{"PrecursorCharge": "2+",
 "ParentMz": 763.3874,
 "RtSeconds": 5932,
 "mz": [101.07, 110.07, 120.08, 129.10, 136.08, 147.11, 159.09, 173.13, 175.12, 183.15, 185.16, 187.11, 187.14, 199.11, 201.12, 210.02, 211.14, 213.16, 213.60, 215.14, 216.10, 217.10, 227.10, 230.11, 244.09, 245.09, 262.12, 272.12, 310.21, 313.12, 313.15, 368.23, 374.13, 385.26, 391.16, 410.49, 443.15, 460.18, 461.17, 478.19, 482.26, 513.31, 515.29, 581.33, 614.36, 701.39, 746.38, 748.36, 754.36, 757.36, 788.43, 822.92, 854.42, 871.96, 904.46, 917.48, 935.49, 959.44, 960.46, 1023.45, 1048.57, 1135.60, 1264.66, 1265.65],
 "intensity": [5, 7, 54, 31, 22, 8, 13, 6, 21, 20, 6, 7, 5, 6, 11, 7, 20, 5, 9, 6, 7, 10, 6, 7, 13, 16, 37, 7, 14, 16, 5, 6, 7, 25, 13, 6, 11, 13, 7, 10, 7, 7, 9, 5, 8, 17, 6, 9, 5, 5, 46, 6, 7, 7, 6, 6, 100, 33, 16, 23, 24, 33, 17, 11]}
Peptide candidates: unassigned
Observed mass: 1524.760 Da

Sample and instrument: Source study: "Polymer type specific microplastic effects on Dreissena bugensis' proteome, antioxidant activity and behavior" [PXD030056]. The sample is from Dreissena rostriformis bugensis. Conditions of this sample: material: digestive gland. The peptides result from digestion with trypsin. MS/MS acquired on Q Exactive HF-X.